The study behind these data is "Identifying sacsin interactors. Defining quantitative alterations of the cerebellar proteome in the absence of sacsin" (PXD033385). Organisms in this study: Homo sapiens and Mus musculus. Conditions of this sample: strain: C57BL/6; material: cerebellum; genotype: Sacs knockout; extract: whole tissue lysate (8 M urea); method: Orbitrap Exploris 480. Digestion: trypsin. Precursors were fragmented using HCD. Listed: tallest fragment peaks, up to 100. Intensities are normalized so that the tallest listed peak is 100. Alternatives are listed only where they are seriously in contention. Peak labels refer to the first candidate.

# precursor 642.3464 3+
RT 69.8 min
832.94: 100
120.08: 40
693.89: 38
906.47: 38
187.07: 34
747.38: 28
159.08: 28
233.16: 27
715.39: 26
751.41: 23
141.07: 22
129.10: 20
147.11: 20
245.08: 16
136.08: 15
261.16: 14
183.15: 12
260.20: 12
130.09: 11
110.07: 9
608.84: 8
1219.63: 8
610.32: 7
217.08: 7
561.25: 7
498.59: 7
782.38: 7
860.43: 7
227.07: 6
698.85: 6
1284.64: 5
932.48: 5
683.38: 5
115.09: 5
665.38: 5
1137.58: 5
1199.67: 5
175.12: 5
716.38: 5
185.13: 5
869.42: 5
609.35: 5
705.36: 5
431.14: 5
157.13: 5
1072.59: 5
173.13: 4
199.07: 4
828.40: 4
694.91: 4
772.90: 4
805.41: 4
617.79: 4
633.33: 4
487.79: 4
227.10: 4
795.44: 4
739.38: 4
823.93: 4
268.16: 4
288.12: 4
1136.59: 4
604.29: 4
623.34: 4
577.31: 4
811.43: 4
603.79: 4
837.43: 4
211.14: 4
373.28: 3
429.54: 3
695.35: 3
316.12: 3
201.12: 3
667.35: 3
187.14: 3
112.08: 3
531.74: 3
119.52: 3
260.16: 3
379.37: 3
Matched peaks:
120.08 imm. F
136.08 imm. Y
175.12 y1
183.15 int(IP-CO)
211.14 int(IP)
233.16 a2
261.16 b2
487.79 y8++
608.84 y10++
665.38 y11++
693.89 y12++
705.36 y6
716.38 b12++
751.41 y13++
823.93 y14-H2O++
832.94 y14++
906.47 y15++
Putative IDs: {"IFYDGILERIPNTAFR": 0.99}
Elemental formula: C90H137N23O24
Error: -1.7 ppm
Explained intensity: 43%
Bonds covered: 10 of 15
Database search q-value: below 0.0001
Precursor neutral mass: 1924.017 Da